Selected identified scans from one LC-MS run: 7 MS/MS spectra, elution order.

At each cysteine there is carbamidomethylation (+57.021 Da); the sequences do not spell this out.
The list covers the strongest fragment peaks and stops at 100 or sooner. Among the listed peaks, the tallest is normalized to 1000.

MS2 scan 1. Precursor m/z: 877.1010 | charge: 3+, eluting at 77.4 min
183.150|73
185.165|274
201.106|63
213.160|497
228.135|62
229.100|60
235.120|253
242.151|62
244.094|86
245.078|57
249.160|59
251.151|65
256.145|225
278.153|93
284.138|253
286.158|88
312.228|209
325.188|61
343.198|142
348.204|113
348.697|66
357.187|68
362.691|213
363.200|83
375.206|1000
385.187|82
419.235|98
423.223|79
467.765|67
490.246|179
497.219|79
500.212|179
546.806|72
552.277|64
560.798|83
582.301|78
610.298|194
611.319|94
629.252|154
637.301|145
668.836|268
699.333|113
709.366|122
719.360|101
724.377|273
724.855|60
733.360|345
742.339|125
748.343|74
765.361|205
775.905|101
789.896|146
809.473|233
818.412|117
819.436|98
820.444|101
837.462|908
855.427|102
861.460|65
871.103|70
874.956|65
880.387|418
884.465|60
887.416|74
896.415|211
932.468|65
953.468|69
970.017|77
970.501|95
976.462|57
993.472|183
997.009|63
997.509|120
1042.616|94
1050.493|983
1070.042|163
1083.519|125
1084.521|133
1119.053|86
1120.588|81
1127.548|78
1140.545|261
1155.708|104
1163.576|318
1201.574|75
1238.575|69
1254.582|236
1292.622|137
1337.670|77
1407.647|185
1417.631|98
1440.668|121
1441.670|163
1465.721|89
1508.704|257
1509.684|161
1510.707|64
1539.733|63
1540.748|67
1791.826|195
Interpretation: KVDFPHLPWTDELGLDQFDPMK at M+1 (confident)
Modified residues: none; Molecular formula: C122H178N28O35S; Calculated monoisotopic mass: 2627.2730 Da; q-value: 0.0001
Peaks accounted for:
| m/z | ion |
|---|---|
| 201.106 | int PM-CO |
| 229.100 | int PM |
| 235.120 | int PH |
| 244.094 | int DQ |
| 245.078 | int DE |
| 251.151 | int HL |
| 256.145 | int PW-CO |
| 278.153 | y2 |
| 284.138 | int PW |
| 325.188 | b3-H2O |
| 343.198 | b3 |
| 348.204 | int PHL |
| 362.691 | b6 2+ |
| 375.206 | y3 |
| 385.187 | int PWT |
| 419.235 | b7 2+ |
| 467.765 | b8 2+ |
| 500.212 | int PWTD |
| 560.798 | b9 2+ |
| 611.319 | b10 2+ |
| 637.301 | y5 |
| 668.836 | b11 2+ |
| 724.377 | b6 |
| 724.855 | b12-NH3 2+ |
| 733.360 | b12 2+ |
| 742.339 | int PWTDEL |
| 765.361 | y6 |
| 789.896 | b13 2+ |
| 818.412 | b14 2+ |
| 820.444 | b7-NH3 |
| 837.462 | b7 |
| 874.956 | b15 2+ |
| 880.387 | y7 |
| 887.416 | y15-H2O 2+ |
| 896.415 | y15 2+ |
| 932.468 | b16 2+ |
| 993.472 | y8 |
| 1050.493 | y9 |
| 1070.042 | b18 2+ |
| 1120.588 | b9 |
| 1127.548 | b19 2+ |
| 1163.576 | y10 |
| 1292.622 | y11 |
| 1407.647 | y12 |
| 1465.721 | b12 |
| 1508.704 | y13 |
| 1791.826 | y15 |

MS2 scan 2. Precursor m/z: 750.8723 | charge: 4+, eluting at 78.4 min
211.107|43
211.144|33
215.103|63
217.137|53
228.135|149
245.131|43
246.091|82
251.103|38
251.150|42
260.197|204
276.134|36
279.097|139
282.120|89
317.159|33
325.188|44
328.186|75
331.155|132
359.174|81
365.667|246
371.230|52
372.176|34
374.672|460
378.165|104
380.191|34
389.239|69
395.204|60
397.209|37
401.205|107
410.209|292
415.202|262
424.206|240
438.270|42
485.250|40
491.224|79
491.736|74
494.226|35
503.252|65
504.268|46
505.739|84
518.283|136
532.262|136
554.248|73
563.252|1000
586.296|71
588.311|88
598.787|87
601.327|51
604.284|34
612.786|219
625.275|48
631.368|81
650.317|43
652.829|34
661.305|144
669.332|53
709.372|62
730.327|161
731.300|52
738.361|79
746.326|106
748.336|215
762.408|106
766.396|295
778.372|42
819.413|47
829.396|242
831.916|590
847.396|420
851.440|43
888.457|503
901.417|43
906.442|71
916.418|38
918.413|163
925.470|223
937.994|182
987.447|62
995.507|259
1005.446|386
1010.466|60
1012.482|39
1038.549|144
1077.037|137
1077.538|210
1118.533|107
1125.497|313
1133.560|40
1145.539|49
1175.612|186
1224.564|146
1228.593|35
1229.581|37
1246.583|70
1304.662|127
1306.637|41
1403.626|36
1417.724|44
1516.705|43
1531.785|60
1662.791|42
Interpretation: SGHLHESVYDVLMNLEHLYMIEELK at M+1 (confident)
Modified residues: none; Molecular formula: C134H207N33O41S2; Calculated monoisotopic mass: 2998.4569 Da; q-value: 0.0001
Peaks accounted for:
| m/z | ion |
|---|---|
| 215.103 | int DV |
| 217.137 | int LM-CO |
| 228.135 | int NL |
| 245.131 | int LM |
| 246.091 | int MN |
| 251.103 | int YD-CO |
| 251.150 | int HL |
| 260.197 | y2 |
| 279.097 | int YD |
| 282.120 | b3 |
| 328.186 | int DVL |
| 331.155 | b6 2+ |
| 359.174 | int LMN |
| 365.667 | b7-H2O 2+ |
| 371.230 | y3-H2O |
| 372.176 | int IEE |
| 374.672 | b7 2+ |
| 378.165 | int VYD |
| 380.191 | int LHE |
| 389.239 | y3 |
| 395.204 | b4 |
| 415.202 | b8-H2O 2+ |
| 424.206 | b8 2+ |
| 504.268 | a5 |
| 505.739 | b9 2+ |
| 518.283 | y4 |
| 532.262 | b5 |
| 554.248 | b10-H2O 2+ |
| 563.252 | b10 2+ |
| 588.311 | y9 2+ |
| 612.786 | b11 2+ |
| 631.368 | y5 |
| 652.829 | y10 2+ |
| 661.305 | b6 |
| 669.332 | b12 2+ |
| 709.372 | y11 2+ |
| 730.327 | b7-H2O |
| 748.336 | b7 |
| 762.408 | y6 |
| 766.396 | y12 2+ |
| 829.396 | b8-H2O |
| 831.916 | y13 2+ |
| 888.457 | y14 2+ |
| 925.470 | y7 |
| 937.994 | y15 2+ |
| 995.507 | y16 2+ |
| 1010.466 | b9 |
| 1038.549 | y8 |
| 1077.037 | y17 2+ |
| 1077.538 | y17 2+ isotope |
| 1125.497 | b10 |
| 1175.612 | y9 |
| 1224.564 | b11 |
| 1304.662 | y10 |
| 1531.785 | y12 |

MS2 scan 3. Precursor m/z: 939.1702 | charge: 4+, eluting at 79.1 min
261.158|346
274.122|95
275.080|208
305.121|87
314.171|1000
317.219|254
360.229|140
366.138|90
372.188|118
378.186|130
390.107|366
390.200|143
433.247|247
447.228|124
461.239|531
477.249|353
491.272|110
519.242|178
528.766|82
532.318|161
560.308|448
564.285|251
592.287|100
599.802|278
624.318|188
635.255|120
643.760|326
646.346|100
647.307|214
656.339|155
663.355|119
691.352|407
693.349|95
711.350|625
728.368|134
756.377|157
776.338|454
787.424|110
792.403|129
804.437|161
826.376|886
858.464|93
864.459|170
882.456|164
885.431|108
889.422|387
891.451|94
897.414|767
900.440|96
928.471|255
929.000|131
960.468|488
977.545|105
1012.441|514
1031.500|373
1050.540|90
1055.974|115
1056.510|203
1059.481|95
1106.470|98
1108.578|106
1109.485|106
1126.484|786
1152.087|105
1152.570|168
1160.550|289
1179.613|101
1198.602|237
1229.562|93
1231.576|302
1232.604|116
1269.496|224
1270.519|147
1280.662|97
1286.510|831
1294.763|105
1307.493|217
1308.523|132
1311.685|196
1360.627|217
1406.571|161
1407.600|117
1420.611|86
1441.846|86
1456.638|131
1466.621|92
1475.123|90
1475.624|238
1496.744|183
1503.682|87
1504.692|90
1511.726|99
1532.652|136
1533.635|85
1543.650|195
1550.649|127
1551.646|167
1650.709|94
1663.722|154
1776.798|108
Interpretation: AELFVMISNFDDDRVDQDVSGICNDADSFCGIK at M+1 (confident)
Modified residues: only the fixed ones; Molecular formula: C158H242N42O58S3; Calculated monoisotopic mass: 3751.6440 Da; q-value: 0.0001
Peaks accounted for:
| m/z | ion |
|---|---|
| 261.158 | int LF |
| 274.122 | int IC |
| 275.080 | int CN |
| 314.171 | b3 |
| 317.219 | y3 |
| 360.229 | int LFV |
| 378.186 | int FVM |
| 390.107 | int CND |
| 390.200 | int ELF |
| 433.247 | a4 |
| 461.239 | b4 |
| 477.249 | y4 |
| 491.272 | int LFVM |
| 560.308 | b5 |
| 624.318 | y5 |
| 643.760 | y11 2+ |
| 663.355 | a6 |
| 691.352 | b6 |
| 711.350 | y6 |
| 804.437 | b7 |
| 826.376 | y7 |
| 897.414 | y8 |
| 1012.441 | y9 |
| 1055.974 | b18 2+ |
| 1126.484 | y10 |
| 1152.570 | b10 |
| 1269.496 | y11-NH3 |
| 1286.510 | y11 |
| 1475.123 | y26 2+ |
| 1475.624 | y26 2+ isotope |
| 1543.650 | y14 |
| 1776.798 | y31 2+ |

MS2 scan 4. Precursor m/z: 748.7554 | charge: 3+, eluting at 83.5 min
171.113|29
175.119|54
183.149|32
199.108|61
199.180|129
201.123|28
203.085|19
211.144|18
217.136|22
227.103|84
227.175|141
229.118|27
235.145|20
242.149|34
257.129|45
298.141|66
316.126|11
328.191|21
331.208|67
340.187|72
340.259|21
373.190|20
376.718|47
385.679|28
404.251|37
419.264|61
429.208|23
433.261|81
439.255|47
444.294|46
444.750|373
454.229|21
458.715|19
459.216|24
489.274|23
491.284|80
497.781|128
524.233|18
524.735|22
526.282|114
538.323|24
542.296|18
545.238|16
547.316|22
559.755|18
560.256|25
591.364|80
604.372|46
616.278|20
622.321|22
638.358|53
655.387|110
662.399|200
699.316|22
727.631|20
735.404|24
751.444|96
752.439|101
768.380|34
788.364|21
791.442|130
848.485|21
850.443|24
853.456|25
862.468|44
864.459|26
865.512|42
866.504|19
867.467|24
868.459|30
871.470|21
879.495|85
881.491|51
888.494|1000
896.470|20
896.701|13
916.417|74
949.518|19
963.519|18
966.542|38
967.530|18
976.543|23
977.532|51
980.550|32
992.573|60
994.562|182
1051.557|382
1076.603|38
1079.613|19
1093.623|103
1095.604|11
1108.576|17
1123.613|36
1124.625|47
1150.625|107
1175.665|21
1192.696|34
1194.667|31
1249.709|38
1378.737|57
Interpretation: LLLSNNPIEVVYPEAFLGVR at M+1 (confident)
Modified residues: none; Molecular formula: C105H167N25O29; Calculated monoisotopic mass: 2242.2362 Da; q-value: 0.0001
Peaks accounted for:
| m/z | ion |
|---|---|
| 171.113 | int LG |
| 175.119 | y1 |
| 183.149 | int PI-CO |
| 199.108 | int PE-CO |
| 199.180 | a2 |
| 201.123 | int LS |
| 211.144 | int PI |
| 227.103 | int PE |
| 227.175 | b2 |
| 229.118 | int EV |
| 298.141 | int PEA |
| 316.126 | int SNN |
| 331.208 | y3 |
| 340.187 | int PIE |
| 340.259 | b3 |
| 429.208 | int LSNN |
| 439.255 | int PIEV |
| 444.294 | y4 |
| 444.750 | y8 2+ |
| 454.229 | int NPIE |
| 526.282 | y9 2+ |
| 538.323 | int PIEVV |
| 591.364 | y5 |
| 662.399 | y6 |
| 735.404 | b7-NH3 |
| 791.442 | y7 |
| 848.485 | b8-NH3 |
| 865.512 | b8 |
| 871.470 | y8-NH3 |
| 888.494 | y8 |
| 976.543 | b9-H2O |
| 977.532 | b9-NH3 |
| 994.562 | b9 |
| 1051.557 | y9 |
| 1076.603 | b10-NH3 |
| 1093.623 | b10 |
| 1150.625 | y10 |
| 1175.665 | b11-NH3 |
| 1192.696 | b11 |
| 1378.737 | y12 |

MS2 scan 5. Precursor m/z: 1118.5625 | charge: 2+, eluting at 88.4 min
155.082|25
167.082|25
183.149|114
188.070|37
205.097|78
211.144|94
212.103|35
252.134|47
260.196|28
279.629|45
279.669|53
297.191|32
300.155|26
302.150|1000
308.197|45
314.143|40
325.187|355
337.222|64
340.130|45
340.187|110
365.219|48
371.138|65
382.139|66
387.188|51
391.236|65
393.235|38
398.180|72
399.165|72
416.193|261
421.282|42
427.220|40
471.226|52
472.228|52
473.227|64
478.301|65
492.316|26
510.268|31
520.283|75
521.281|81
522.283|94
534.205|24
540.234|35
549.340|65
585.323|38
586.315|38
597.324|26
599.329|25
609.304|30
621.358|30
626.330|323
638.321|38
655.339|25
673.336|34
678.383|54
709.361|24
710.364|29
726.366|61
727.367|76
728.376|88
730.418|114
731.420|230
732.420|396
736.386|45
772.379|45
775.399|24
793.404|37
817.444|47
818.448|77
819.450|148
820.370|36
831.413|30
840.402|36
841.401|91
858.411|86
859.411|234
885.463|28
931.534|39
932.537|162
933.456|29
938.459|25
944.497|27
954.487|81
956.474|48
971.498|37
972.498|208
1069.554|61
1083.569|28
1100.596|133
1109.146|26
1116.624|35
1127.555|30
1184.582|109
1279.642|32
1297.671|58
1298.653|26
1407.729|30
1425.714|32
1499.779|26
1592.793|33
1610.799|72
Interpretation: GPPILAEDYLDIQGQPINPW (confident)
Modified residues: none; Molecular formula: C104H154N24O31; Calculated monoisotopic mass: 2235.1212 Da; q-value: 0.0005
Peaks accounted for:
| m/z | ion |
|---|---|
| 155.082 | b2 |
| 205.097 | y1 |
| 252.134 | b3 |
| 302.150 | y2 |
| 308.197 | int PPI |
| 314.143 | int QGQ |
| 325.187 | int PIN |
| 337.222 | a4 |
| 365.219 | b4 |
| 398.180 | y3-H2O |
| 399.165 | y3-NH3 |
| 416.193 | y3 |
| 421.282 | int PPIL |
| 478.301 | b5 |
| 492.316 | int PPILA |
| 549.340 | b6 |
| 609.304 | y5-NH3 |
| 621.358 | int PPILAE |
| 626.330 | y5 |
| 678.383 | b7 |
| 775.399 | b8-H2O |
| 793.404 | b8 |
| 938.459 | b9-H2O |
| 956.474 | b9 |
| 1069.554 | b10 |
| 1184.582 | b11 |
| 1279.642 | b12-H2O |
| 1297.671 | b12 |
| 1407.729 | b13-H2O |
| 1425.714 | b13 |
| 1592.793 | b15-H2O |
| 1610.799 | b15 |

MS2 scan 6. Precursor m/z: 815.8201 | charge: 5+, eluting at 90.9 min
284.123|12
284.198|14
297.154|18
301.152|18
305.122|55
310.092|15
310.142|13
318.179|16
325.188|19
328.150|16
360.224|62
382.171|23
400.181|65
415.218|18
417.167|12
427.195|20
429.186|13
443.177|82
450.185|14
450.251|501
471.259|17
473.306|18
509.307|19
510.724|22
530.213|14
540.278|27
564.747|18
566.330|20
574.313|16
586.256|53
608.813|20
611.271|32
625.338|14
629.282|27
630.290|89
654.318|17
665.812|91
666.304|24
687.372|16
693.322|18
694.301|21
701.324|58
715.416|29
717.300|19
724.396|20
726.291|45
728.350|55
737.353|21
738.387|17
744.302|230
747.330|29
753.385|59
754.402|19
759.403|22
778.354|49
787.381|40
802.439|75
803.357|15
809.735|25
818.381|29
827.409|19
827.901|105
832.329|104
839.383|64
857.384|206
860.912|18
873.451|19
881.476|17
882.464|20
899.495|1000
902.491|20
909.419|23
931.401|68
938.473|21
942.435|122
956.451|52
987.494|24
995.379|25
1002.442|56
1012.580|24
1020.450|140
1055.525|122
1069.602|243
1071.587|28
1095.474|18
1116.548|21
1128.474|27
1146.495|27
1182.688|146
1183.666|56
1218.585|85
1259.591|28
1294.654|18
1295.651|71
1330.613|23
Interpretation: VVPTEDSVDIYPSSQWMDVSQLAAATVLGIPSNQINVK at M+3 (probable)
Modified residues: none; Molecular formula: C180H287N45O60S; Calculated monoisotopic mass: 4071.0511 Da; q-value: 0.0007
Peaks accounted for:
| m/z | ion |
|---|---|
| 284.198 | int LGI |
| 310.142 | int PTE-H2O |
| 328.150 | int PTE |
| 360.224 | y3 |
| 400.181 | int PSSQ |
| 415.218 | int SVDI |
| 427.195 | int PSNQ |
| 443.177 | int PTED |
| 450.251 | y8 2+ |
| 473.306 | y4 |
| 530.213 | int PTEDS |
| 540.278 | int PSNQI |
| 629.282 | int PTEDSV |
| 630.290 | int PTEDSV isotope |
| 654.318 | int PSNQIN |
| 715.416 | y6 |
| 717.300 | int PSSQWM |
| 728.350 | b7 |
| 802.439 | y7 |
| 827.409 | b8 |
| 881.476 | y8-H2O |
| 882.464 | y8-NH3 |
| 899.495 | y8 |
| 942.435 | b9 |
| 1012.580 | y9 |
| 1055.525 | b10 |
| 1069.602 | y10 |
| 1182.688 | y11 |
| 1218.585 | b11 |

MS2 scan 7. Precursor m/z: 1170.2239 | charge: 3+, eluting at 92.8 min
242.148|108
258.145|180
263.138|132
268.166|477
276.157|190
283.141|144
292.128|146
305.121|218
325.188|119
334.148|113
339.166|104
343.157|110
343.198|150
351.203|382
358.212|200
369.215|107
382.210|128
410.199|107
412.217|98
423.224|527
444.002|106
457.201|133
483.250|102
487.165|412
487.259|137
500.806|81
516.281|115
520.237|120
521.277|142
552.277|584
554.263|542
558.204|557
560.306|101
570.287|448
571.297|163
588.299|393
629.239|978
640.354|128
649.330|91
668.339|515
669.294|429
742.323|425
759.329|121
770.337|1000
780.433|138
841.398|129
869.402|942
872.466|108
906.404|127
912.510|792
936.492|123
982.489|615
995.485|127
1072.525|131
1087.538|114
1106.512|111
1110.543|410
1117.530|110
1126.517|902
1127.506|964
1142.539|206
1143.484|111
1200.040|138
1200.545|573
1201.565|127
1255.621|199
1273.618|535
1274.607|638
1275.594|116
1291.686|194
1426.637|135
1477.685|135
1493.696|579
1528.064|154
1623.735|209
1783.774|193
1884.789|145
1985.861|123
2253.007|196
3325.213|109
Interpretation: GALTSSAPIFYFPGLTTCEGYYQIVTDMFEK at M+2 (confident)
Modified residues: only the fixed ones; Molecular formula: C162H236N34O49S2; Calculated monoisotopic mass: 3505.6462 Da; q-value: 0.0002
Peaks accounted for:
| m/z | ion |
|---|---|
| 242.148 | b3 |
| 258.145 | y2-H2O |
| 268.166 | int PGL |
| 276.157 | y2 |
| 325.188 | b4-H2O |
| 343.198 | b4 |
| 358.212 | int PIF |
| 369.215 | int SAPI |
| 412.217 | b5-H2O |
| 423.224 | y3 |
| 521.277 | int PIFY |
| 554.263 | y4 |
| 560.306 | a7 |
| 570.287 | b7-H2O |
| 588.299 | b7 |
| 668.339 | int PIFYF |
| 669.294 | y5 |
| 770.337 | y6 |
| 780.433 | b9-H2O |
| 869.402 | y7 |
| 982.489 | y8 |
| 1110.543 | y9 |
| 1117.530 | y19-H2O 2+ |
| 1126.517 | y19 2+ |
| 1200.040 | y20 2+ |
| 1200.545 | y20 2+ isotope |
| 1255.621 | b12 |
| 1273.618 | y10 |
| 1493.696 | y12 |

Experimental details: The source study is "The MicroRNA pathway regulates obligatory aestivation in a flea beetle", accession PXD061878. Species of origin: Psylliodes chrysocephalus. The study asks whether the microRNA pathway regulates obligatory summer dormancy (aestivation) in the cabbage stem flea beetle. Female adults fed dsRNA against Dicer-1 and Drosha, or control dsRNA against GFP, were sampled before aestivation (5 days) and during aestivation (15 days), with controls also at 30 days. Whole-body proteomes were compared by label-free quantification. The enzyme used for digestion was trypsin. Instrument used: Q Exactive. Fragmentation used: HCD.